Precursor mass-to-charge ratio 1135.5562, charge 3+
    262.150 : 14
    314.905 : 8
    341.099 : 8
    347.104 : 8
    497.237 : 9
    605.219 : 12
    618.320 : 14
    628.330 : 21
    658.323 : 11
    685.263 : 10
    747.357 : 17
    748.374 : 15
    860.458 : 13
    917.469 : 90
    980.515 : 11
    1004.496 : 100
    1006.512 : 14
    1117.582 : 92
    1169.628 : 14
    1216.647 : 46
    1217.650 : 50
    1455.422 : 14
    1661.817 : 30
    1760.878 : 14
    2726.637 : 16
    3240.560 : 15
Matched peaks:
- 262.15: y2
- 347.10: int. GC[Carbamidomethyl]E
- 497.24: b5-H2O
- 618.32: y5
- 628.33: b6
- 747.36: y6
- 860.46: y7
- 917.47: y8
- 1004.50: y9
- 1117.58: y10
- 1169.63: b11
- 1216.65: y11
- 1217.65: y11 isotope
- 1661.82: y15
- 1760.88: y16
Leading candidate: QDLSAIAQTLQEWC[Carbamidomethyl]VGC[Carbamidomethyl]EVVLSGIEEQVSR
ID confidence: 90%
Modified residues: carbamidomethylation on C14 and carbamidomethylation on C17; Formula: C144H234N40O51S2; Theoretical neutral mass: 3403.6388 Da; Precursor mass error: +2.3 ppm; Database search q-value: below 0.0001; Precursor neutral mass: 3403.647 Da; Residues whose order the peaks leave open: Q1-I6, A7-Q11, E12-C14, G16-V19, E26-V28, S29-R30

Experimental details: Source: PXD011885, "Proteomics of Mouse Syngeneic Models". The analysed material came from Mus musculus. Ten commonly used mouse syngeneic tumor models were characterised by proteomics, alongside genomics and transcriptomics, to compare them with human tumors for immuno-oncology model selection. Cells grown in vitro and tumors grown in immunocompetent strain-matched mice were split into membrane-enriched and soluble fractions. These runs are membrane fractions, one per model. Experimental condition: strain: CT26; tumor type: colorectal cancer; extract: membrane-enriched fraction. Peptides were generated by digestion with trypsin. Setup: Q Exactive, HCD.